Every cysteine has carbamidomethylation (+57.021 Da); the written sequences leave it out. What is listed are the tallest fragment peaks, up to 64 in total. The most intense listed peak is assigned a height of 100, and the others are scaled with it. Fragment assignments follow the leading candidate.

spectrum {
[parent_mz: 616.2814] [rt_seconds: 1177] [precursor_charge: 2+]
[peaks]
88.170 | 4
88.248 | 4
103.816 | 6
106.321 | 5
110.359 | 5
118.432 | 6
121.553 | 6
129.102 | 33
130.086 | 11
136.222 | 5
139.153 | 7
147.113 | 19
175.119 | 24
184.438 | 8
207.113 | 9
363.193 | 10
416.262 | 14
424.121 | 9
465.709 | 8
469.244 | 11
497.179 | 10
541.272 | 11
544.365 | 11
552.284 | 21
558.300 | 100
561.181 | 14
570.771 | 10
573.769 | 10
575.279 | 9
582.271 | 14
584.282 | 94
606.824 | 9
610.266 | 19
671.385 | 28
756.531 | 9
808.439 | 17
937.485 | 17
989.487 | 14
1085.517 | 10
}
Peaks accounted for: y1 175.119; b3 424.121; y8^2 469.244; b4-64 497.179; y5-17 541.272; y5 558.300; b4 561.181; prec-64^2 584.282; b5-64 610.266; y6 671.385; y7 808.439; y8 937.485
Call: M(+15.99)M(+15.99)EHLPASQR (prob. 99%)
Formula: C49H82N16O17S2
Calculated monoisotopic mass: 1230.5485 Da
Precursor mass error: -0.2 ppm
Explained intensity: 56%
Backbone bonds with an ion: 5 of 9
Precursor neutral mass: 1230.548 Da
Residues whose order the peaks leave open: P6-Q9

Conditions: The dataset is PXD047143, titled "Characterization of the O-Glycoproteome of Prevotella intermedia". Material from Prevotella intermedia ATCC 25611 = DSM 20706 was analysed. Conditions of this sample: strain: ATCC 25611. The digestion used trypsin. The measurements were made on Orbitrap Fusion Lumos.